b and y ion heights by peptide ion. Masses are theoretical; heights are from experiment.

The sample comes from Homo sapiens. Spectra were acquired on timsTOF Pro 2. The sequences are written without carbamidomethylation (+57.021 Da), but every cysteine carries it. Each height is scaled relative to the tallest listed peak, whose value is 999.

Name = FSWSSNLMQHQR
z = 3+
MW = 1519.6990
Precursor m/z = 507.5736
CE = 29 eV
#mz, Int., Ion
303.178, 333, y2+
406.713, 623, y6++
421.187, 208, b3+
440.236, 623, y3+
463.735, 195, y7++
507.251, 828, y8++
508.219, 223, b4+
550.767, 504, y9++
568.295, 999, y4+
643.807, 211, y10++
687.323, 437, y11++
699.336, 617, y5+
709.294, 199, b6+
812.420, 486, y6+
822.378, 247, b7+
926.463, 272, y7+
1013.495, 327, y8+
1100.527, 177, y9+

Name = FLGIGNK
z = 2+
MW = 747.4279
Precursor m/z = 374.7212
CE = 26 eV
#mz, Int., Ion
261.156, 284, y2+
261.160, 303, b2+
318.177, 139, y3+
431.261, 178, y4+
431.265, 429, b4+
488.283, 999, y5+
488.287, 594, b5+
601.367, 396, y6+

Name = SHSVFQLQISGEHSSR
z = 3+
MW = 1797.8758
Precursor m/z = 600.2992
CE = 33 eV
#mz, Int., Ion
225.098, 519, b2+
312.130, 736, b3+
380.173, 999, y7++
400.208, 728, b7++
486.242, 426, y4+
500.744, 349, y9++
558.267, 441, b5+
672.306, 589, y6+
686.326, 410, b6+
694.849, 837, y12++
759.338, 627, y7+
799.410, 573, b7+
872.422, 550, y8+
927.468, 736, b8+
1000.481, 70, y9+
1113.565, 372, y10+

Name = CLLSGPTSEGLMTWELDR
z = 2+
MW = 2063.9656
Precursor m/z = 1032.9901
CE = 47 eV
#mz, Int., Ion
274.122, 663, b2+
290.146, 518, y2+
387.206, 693, b3+
403.230, 80, y3+
474.238, 773, b4+
531.260, 408, b5+
532.273, 933, y4+
628.312, 423, b6+
718.352, 387, y5+
816.392, 707, b8+
819.400, 416, y6+
945.435, 642, b9+
950.440, 707, y7+
1002.456, 66, b10+
1063.524, 802, y8+
1115.540, 306, b11+
1120.546, 423, y9+
1246.581, 430, b12+
1249.588, 387, y10+
1336.620, 649, y11+
1437.668, 576, y12+
1533.708, 999, b14+
1591.742, 160, y14+
1678.774, 948, y15+

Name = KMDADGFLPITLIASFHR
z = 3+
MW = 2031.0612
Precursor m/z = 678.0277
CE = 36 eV
#mz, Int., Ion
312.178, 216, y2+
439.707, 566, b8++
446.207, 314, b4+
459.246, 129, y3+
546.278, 247, y4+
561.234, 463, b5+
577.838, 469, y10++
595.300, 417, b11++
617.315, 999, y5+
618.255, 252, b6+
634.380, 679, y11++
730.399, 669, y6+
765.324, 330, b7+
787.418, 525, b15++
843.484, 340, y7+
878.408, 144, b8+
886.970, 561, y16++
944.531, 659, y8+
975.460, 216, b9+
1057.615, 319, y9+
1088.544, 258, b10+
1154.668, 299, y10+
1414.821, 273, y12+

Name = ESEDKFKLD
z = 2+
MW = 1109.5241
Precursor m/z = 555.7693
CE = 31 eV
#mz, Int., Ion
375.224, 862, y3+
589.246, 548, b5+
650.387, 999, y5+
736.315, 313, b6+
765.414, 401, y6+
894.457, 431, y7+
981.489, 607, y8+

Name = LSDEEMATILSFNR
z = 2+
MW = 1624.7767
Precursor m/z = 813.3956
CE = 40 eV
#mz, Int., Ion
289.162, 160, y2+
316.150, 248, b3+
436.230, 350, y3+
445.193, 53, b4+
523.262, 812, y4+
574.235, 403, b5+
636.346, 999, y5+
705.276, 318, b6+
749.430, 331, y6+
776.313, 142, b7+
850.478, 686, y7+
877.361, 238, b8+
921.515, 481, y8+
990.445, 83, b9+
1052.556, 280, y9+
1103.529, 318, b10+
1181.598, 102, y10+
1310.641, 104, y11+
1425.668, 163, y12+
1512.700, 200, y13+